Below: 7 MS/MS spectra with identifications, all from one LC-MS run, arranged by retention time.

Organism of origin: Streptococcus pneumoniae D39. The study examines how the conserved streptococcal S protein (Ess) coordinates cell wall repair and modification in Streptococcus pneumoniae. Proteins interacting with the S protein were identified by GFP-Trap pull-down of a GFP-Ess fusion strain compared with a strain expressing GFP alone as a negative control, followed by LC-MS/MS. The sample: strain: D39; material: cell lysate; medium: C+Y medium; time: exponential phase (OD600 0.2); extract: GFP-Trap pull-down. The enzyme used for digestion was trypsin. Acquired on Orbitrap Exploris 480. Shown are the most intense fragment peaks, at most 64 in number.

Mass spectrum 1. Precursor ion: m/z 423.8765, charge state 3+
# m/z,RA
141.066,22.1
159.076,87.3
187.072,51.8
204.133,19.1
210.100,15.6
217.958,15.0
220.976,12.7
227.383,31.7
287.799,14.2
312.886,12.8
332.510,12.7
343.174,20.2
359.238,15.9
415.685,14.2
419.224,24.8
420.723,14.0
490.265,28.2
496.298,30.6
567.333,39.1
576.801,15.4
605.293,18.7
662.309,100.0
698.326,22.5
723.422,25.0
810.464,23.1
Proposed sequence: TNDESGVAHAIR
Conf.: 90%
Modified residues: none | Monoisotopic mass: 1268.6109 Da | Protein's organism: Streptococcus pneumoniae
Peak assignments: [(359.238, "y3+"), (496.298, "y4+"), (567.333, "y5+"), (723.422, "y7+")]

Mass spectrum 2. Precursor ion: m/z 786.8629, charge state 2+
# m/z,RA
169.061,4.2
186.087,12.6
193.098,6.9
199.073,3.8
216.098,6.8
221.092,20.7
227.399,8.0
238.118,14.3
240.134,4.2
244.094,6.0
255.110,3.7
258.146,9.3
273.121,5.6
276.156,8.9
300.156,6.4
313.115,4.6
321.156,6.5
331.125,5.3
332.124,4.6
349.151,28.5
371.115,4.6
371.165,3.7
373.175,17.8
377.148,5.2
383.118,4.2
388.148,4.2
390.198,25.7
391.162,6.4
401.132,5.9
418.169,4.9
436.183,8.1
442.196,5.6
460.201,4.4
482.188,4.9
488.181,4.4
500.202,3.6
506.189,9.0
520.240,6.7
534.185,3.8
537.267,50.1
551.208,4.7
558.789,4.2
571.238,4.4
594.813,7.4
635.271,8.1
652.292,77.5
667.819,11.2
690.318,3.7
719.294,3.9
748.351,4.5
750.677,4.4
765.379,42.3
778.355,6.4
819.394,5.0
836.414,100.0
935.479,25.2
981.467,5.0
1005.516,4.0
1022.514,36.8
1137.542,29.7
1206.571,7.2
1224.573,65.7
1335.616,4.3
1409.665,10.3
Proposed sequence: YGQSDSVAIDFNEK
Conf.: 99%
Modified residues: none | Monoisotopic mass: 1571.7104 Da | Protein's organism: Streptococcus pneumoniae
Peak assignments: [(186.087, "int(GQ)"), (193.098, "a2+"), (216.098, "int(QS)"), (221.092, "b2+"), (244.094, "int(NE)"), (255.110, "int(GQS-H2O)"), (258.146, "y2-H2O+"), (273.121, "int(GQS)"), (276.156, "y2+"), (300.156, "int(AID)"), (313.115, "int(QSD-H2O)"), (321.156, "a3+"), (331.125, "int(QSD)"), (332.124, "b3-NH3+"), (349.151, "b3+"), (373.175, "y3-NH3+"), (377.148, "int(DFN)"), (388.148, "int(GQSD)"), (390.198, "y3+"), (391.162, "int(FNE)"), (418.169, "b4-H2O+"), (436.183, "b4+"), (506.189, "int(DFNE)"), (520.240, "y4-NH3+"), (534.185, "b5-NH3+"), (537.267, "y4+"), (551.208, "b5+"), (635.271, "y5-NH3+"), (652.292, "y5+"), (667.819, "y12-H2O++"), (719.294, "b7-H2O+"), (748.351, "y6-NH3+"), (765.379, "y6+"), (778.355, "precursor-NH3++"), (819.394, "y7-NH3+"), (836.414, "y7+"), (935.479, "y8+"), (1022.514, "y9+"), (1137.542, "y10+"), (1206.571, "y11-H2O+"), (1224.573, "y11+"), (1335.616, "y12-NH3+"), (1409.665, "y13+")]

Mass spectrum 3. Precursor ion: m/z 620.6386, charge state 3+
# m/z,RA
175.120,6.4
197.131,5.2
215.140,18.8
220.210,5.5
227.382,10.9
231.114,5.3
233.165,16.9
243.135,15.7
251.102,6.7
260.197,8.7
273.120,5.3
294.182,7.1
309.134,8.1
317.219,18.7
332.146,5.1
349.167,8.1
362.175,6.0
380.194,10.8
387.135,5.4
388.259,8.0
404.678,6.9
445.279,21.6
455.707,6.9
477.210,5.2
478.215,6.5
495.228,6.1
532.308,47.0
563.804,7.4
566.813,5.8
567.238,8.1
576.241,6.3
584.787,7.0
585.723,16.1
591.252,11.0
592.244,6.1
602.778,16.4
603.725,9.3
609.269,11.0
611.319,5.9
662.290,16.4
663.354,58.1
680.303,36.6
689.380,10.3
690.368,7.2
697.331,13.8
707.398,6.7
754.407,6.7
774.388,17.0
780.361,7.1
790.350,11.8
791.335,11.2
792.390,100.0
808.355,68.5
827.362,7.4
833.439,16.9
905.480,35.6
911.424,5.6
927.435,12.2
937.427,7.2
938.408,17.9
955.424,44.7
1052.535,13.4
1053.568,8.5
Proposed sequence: ELHDNAQFIEMSGAGLK
Conf.: 99%
Modified residues: none | Monoisotopic mass: 1858.8883 Da | Protein's organism: Streptococcus pneumoniae
Peak assignments: [(215.140, "a2+"), (243.135, "b2+"), (260.197, "y2+"), (273.120, "int(SGAG)"), (317.219, "y3+"), (332.146, "b6-NH3++"), (362.175, "b3-H2O+"), (380.194, "b3+"), (388.259, "y4+"), (404.678, "b7++"), (445.279, "y5+"), (477.210, "b4-H2O+"), (478.215, "b8++"), (495.228, "b4+"), (532.308, "y6+"), (591.252, "b5-H2O+"), (592.244, "b5-NH3+"), (609.269, "b5+"), (662.290, "b6-H2O+"), (663.354, "y7+"), (680.303, "b6+"), (774.388, "y8-H2O+"), (780.361, "a7+"), (790.350, "b7-H2O+"), (791.335, "b7-NH3+"), (792.390, "y8+"), (808.355, "b7+"), (905.480, "y9+"), (927.435, "a8+"), (937.427, "b8-H2O+"), (938.408, "b8-NH3+"), (955.424, "b8+"), (1052.535, "y10+")]

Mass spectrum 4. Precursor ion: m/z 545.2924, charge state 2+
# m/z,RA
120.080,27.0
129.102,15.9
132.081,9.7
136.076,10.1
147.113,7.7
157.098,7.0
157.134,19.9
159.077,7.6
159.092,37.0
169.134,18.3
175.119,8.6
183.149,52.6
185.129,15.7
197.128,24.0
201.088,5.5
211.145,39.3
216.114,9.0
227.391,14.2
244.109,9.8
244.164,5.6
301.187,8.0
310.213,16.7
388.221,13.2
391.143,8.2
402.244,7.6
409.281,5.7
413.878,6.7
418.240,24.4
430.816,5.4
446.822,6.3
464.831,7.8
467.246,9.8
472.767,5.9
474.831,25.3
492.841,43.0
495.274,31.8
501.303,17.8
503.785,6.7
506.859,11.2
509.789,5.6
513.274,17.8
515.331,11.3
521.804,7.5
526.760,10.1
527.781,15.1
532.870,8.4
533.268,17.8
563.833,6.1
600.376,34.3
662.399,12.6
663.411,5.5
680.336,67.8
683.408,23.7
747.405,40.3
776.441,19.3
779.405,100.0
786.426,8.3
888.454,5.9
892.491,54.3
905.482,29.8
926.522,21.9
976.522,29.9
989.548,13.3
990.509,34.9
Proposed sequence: VGWM[+15.9949]VLSGPK
Conf.: 99%
Modified residues: oxidation on M4 | Monoisotopic mass: 1088.5689 Da | Protein's organism: Streptococcus pneumoniae
Peak assignments: [(129.102, "a2+"), (147.113, "y1+"), (157.098, "b2+"), (159.092, "imm W"), (244.164, "y2+"), (301.187, "y3+"), (388.221, "y4+"), (467.246, "y8++"), (501.303, "y5+"), (600.376, "y6+"), (683.408, "y7-CH4SO+"), (747.405, "y7+"), (990.509, "y9+")]

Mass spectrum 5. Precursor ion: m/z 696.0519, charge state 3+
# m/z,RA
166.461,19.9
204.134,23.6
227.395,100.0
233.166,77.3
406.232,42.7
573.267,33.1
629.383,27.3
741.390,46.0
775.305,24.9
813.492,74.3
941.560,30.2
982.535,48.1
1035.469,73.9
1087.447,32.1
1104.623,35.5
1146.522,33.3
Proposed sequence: LREEVNLQYQALQQVVR
Conf.: 90%
Modified residues: none | Monoisotopic mass: 2085.1331 Da | Protein's organism: Streptococcus pneumoniae
Peak assignments: [(629.383, "y5+"), (741.390, "b6+"), (813.492, "y7+"), (941.560, "y8+"), (982.535, "b8+"), (1104.623, "y9+")]

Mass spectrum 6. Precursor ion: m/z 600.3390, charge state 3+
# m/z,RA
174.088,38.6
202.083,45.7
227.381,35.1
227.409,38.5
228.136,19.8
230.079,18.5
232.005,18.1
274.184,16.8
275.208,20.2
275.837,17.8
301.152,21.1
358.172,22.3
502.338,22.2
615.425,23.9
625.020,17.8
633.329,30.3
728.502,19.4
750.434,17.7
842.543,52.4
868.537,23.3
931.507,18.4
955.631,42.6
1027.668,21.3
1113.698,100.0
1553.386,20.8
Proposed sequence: NSVGDNVSAINLLNIKK
Conf.: 99%
Modified residues: none | Monoisotopic mass: 1797.9949 Da | Protein's organism: Streptococcus pneumoniae
Peak assignments: [(174.088, "a2+"), (202.083, "b2+"), (228.136, "int(IN)"), (230.079, "int(DN)"), (275.208, "y2+"), (301.152, "b3+"), (358.172, "b4+"), (502.338, "y4+"), (615.425, "y5+"), (728.502, "y6+"), (842.543, "y7+"), (955.631, "y8+"), (1113.698, "y10+")]

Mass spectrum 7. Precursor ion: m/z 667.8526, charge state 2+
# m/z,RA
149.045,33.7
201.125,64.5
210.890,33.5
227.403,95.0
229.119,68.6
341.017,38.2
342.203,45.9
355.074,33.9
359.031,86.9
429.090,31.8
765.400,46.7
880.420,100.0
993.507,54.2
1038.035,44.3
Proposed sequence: DLLLDGSEFGIR
Conf.: 90%
Modified residues: none | Monoisotopic mass: 1333.6878 Da | Protein's organism: Streptococcus pneumoniae
Peak assignments: [(201.125, "a2+"), (229.119, "b2+"), (342.203, "b3+"), (765.400, "y7+"), (880.420, "y8+"), (993.507, "y9+")]